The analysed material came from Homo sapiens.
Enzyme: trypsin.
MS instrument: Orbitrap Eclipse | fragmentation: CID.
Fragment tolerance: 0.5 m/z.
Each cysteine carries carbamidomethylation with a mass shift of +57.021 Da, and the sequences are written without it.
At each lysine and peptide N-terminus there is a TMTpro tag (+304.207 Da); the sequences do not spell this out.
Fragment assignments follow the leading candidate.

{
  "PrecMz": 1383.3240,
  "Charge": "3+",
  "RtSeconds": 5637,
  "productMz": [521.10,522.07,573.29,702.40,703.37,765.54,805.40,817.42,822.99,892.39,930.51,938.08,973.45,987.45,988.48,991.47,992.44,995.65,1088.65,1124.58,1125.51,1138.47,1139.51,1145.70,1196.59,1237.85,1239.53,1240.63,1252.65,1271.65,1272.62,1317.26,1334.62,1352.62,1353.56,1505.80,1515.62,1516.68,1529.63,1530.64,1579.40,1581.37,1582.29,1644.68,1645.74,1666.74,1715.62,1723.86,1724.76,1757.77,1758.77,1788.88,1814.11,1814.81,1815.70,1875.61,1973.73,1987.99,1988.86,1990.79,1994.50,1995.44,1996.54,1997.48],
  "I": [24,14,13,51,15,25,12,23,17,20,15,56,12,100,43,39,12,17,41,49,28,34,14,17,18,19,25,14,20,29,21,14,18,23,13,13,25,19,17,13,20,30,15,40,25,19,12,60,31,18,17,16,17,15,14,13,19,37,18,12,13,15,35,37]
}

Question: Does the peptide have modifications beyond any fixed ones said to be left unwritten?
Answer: No, none.

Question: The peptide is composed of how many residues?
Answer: Residue count: 34.

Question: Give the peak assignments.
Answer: 573.29 y5; 702.40 y6 +E; 817.42 y7 +D; 930.51 y8 +L; 987.45 y9 +G; 1124.58 y10 +H; 1271.65 y11 +F; 1529.63 y13 +EE; 765.54 y13++; 1644.68 y14 +D; 938.08 y16++ +TE; 995.65 y17++ +D; 1088.65 y19++ +GE; 1145.70 y20++ +N; 1317.26 y23++ +ELT; 1505.80 y26++ +TLY; 1579.40 y27++ +F; 805.40 b5; 892.39 b6 +S; 991.47 b7 +V; 1138.47 b8 +F; 1239.53 b9 +T; 1352.62 b10 +L; 1515.62 b11 +Y; 1757.77 b13 +EL; 1581.37 b25++; 1666.74 b27++ +GL; 1723.86 b28++ +D; 973.45 b7-H2O; 1334.62 b10-H2O; 1814.81 b30-H2O++; 822.99 y14++ or b12++; 1252.65 y22++ or b20++; 703.37 y6 isotope; 988.48 y9 isotope; 992.44 b7 isotope; 1125.51 y10 isotope; 1139.51 b8 isotope; 1240.63 b9 isotope; 1272.62 y11 isotope; 1353.56 b10 isotope; 1516.68 b11 isotope; 1530.64 y13 isotope; 1645.74 y14 isotope; 1758.77 b13 isotope

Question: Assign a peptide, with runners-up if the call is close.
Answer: SGQNNSVFTLYELTNGEDTEDEEFHGLDEATLLR
Confidence: 0.99

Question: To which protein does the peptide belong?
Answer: Vacuolar protein-sorting-associated protein 25 (VPS25, Q9BRG1), residues 118 to 151.

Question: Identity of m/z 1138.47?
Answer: m/z 1138.47 corresponds to b8, i.e. the first 8 residues (SGQNNSVF), charge 1+.